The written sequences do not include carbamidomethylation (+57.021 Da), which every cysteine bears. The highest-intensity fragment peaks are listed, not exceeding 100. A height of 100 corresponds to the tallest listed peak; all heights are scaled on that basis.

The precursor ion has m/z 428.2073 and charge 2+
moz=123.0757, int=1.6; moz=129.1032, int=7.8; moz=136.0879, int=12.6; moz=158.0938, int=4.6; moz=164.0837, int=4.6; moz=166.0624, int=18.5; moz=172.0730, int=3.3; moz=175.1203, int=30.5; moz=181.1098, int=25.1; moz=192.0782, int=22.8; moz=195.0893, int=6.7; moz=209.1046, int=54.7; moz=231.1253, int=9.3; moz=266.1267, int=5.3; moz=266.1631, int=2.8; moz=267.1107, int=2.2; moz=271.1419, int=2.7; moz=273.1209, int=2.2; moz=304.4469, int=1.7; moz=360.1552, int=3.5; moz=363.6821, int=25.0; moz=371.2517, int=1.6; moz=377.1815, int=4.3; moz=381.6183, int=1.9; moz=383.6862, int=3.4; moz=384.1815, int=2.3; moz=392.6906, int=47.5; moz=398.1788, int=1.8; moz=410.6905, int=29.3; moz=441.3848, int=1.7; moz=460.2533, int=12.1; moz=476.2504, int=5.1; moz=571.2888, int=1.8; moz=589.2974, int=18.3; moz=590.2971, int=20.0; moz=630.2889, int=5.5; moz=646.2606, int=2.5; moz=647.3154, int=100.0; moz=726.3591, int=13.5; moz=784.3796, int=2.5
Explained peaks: 175.1203: y_1 +R; 377.1815: y_3 +SD; 476.2504: y_4 +V; 590.2971: y_5 +N; 647.3154: y_6 +G; 784.3796: y_7 +H; 392.6906: y_7^2; 209.1046: b_2 +AH; 266.1267: b_3 +G; 158.0938: y_1-17; 273.1209: y_2-17; 360.1552: y_3-17; 630.2889: y_6-17; 383.6862: y_7-18^2; 384.1815: y_7-17^2; 181.1098: a_2; 172.0730: int GN; 195.0893: int HG; 271.1419: int GNV
Best match: AHGNVSDR, firm, 99%
PTMs: none
Calculated mass: 854.3995 Da
Precursor mass error: +0.7 ppm
Intensity explained: 63%
Bond coverage: 6 of 7
Species: Trichoplusia ni
Neutral mass: 854.400 Da
Order not fixed by the main ion series: S6-D7

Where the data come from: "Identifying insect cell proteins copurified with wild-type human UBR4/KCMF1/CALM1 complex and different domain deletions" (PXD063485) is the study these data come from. Organism: Trichoplusia ni. Digestion enzyme: trypsin. Tandem mass spectra were obtained on Orbitrap Exploris 480 by means of HCD fragmentation.